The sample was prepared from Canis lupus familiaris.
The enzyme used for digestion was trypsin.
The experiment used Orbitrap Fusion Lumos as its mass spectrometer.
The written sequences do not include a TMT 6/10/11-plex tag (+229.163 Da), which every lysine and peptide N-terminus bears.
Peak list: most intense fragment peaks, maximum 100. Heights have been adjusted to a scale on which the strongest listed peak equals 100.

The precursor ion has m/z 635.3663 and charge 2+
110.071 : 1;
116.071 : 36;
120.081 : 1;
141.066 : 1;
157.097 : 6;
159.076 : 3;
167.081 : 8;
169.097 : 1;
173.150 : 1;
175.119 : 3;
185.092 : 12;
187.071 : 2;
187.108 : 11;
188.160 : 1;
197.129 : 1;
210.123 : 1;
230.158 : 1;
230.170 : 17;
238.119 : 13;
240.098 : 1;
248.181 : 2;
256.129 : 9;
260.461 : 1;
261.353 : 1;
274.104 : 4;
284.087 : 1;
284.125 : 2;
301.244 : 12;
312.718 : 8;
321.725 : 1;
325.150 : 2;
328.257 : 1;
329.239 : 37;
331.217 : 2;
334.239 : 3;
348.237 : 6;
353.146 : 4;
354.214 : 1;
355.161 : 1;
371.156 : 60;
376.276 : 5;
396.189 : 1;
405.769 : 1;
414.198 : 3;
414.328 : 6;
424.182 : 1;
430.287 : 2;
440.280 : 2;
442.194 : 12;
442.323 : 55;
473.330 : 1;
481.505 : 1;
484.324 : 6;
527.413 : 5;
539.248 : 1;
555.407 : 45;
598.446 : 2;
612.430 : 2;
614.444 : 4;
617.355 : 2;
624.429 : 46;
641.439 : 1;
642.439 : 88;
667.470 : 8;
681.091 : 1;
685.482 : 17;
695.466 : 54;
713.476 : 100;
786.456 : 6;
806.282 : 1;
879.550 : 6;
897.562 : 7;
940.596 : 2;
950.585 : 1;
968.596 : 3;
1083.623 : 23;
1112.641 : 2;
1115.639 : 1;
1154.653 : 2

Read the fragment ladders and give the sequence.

In neutral form, the 2+ precursor at m/z 635.3663 has a mass of 1268.718 Da.

b fragments, read from the N-terminus, starting with one proton (1.007):
b1 329.239: +328.232 = V with the terminal +229.16
b2 442.323: +113.084 = L/I
b3 555.407: +113.084 = L/I
b4 642.439: +87.032 = S
b5 713.476: +71.037 = A
b7 897.562: +184.086 = possibly P + S
b8 968.596: +71.034 = A
b9 1083.623: +115.027 = D
b10 1154.653: +71.030 = A
Last b ion to whole peptide (MH+, less water): 97.06 = P

Combined: VLLSA[184.086 Da]ADAP. These steps give only the mass of each gap. Leu and Ile weigh the same, so both are written L.

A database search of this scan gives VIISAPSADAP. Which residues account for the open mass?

Gap 184.086 -> PS (184.085)
Calculated mass 1268.718 Da; observed 1268.718 Da.

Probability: 99%
Annotation:
y1: 116.071
y2: 187.108
b1: 329.239
b2: 442.323
b3: 555.407
b4: 642.439
b5: 713.476
b7: 897.562
b8: 968.596
b9: 1083.623
b10: 1154.653
y2-H2O: 169.097
y3-H2O: 284.125
y4-H2O: 355.161
y5-H2O: 442.194
y6-H2O: 539.248
b4-H2O: 624.429
b5-H2O: 695.466
b7-H2O: 879.550
b8-H2O: 950.585
a1: 301.244
a2: 414.328
a3: 527.413
a4: 614.444
a5: 685.482
int. SA-H2O: 141.066
int. PS-CO: 157.097
int. SA: 159.076
int. PS-H2O: 167.081
int. PS: 185.092
int. AD: 187.071
int. SAP-H2O: 238.119
int. SAP: 256.129
int. SAD: 274.104
int. PSAD: 371.156
tag ion: 230.170